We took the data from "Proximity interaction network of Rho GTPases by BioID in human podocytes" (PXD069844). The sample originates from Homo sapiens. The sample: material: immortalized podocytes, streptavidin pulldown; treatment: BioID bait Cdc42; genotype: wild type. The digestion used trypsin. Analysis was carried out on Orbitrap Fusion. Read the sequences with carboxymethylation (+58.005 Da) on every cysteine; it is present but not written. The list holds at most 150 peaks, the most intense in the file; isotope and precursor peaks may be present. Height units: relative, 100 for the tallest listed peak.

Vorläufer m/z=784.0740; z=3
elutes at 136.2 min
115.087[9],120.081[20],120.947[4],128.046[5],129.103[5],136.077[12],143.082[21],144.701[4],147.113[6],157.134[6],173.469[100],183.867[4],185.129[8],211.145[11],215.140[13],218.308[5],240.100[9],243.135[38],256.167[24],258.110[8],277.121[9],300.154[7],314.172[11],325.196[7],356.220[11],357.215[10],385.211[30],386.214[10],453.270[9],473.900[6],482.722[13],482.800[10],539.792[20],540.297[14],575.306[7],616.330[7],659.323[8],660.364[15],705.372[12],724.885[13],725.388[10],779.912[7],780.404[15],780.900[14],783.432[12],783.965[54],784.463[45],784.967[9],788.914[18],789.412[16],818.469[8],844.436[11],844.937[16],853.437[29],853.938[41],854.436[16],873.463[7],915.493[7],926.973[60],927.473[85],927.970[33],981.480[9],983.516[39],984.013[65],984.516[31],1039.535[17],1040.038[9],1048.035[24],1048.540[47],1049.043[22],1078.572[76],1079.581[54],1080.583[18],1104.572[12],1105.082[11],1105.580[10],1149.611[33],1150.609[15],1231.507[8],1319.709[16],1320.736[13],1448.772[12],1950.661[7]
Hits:
1. AALELFEQEGLAPYLSRWEK | 0.99
Mods: none; Elemental formula: C109H164N26O32; Calculated mass: 2349.2005 Da; Mass error: -0.1 ppm; Intensity explained: 77%; Bond coverage: 13 of 19; Neutral mass: 2349.200 Da; Order not shown by the fragments: G10-L11, P13-Y14, S16-E19
Identified fragments: y1 +K (147.113) | y5 (705.372) | y6 +L (818.469) | y8 +PY (1078.572) | y8²⁺ (539.792) | y9 +A (1149.611) | y9²⁺ (575.306) | y11 +GL (1319.709) | y11²⁺ (660.364) | y12 +E (1448.772) | y12²⁺ (724.885) | y13²⁺ +Q (788.914) | y14²⁺ +E (853.437) | y15²⁺ +F (926.973) | y16²⁺ +L (983.516) | y17²⁺ +E (1048.035) | y18²⁺ +L (1104.572) | b2 +AA (143.082) | b3 +L (256.167) | b4 +E (385.211) | y1-H2O (129.103) | y13-H2O²⁺ (779.912) | y13-NH3²⁺ (780.404) | y14-H2O²⁺ (844.436) | y17-NH3²⁺ (1039.535) | a2 (115.087) | a4 (357.215) | internal AL-CO (157.134) | internal AL (185.129) | internal LE-CO (215.140) | internal EQ-H2O (240.100) | internal LE (243.135) | internal EQ (258.110) | internal FE (277.121) | internal ALE (314.172) | internal LEL (356.220) | Imm-F (120.081) | Imm-Y (136.077) | b4 iso1 (386.214) | y8²⁺ iso1 (540.297) | y12²⁺ iso1 (725.388) | y13-NH3²⁺ iso1 (780.900) | y13²⁺ iso1 (789.412) | y14-H2O²⁺ iso1 (844.937) | y14²⁺ iso1 (853.938) | y14²⁺ iso2 (854.436) | y15²⁺ iso1 (927.473) | y15²⁺ iso2 (927.970) | y16²⁺ iso1 (984.013) | y16²⁺ iso2 (984.516) | y17-NH3²⁺ iso1 (1040.038) | y17²⁺ iso1 (1048.540) | y17²⁺ iso2 (1049.043) | y8 iso1 (1079.581) | y8 iso2 (1080.583) | y18²⁺ iso1 (1105.082) | y18²⁺ iso2 (1105.580) | y9 iso1 (1150.609)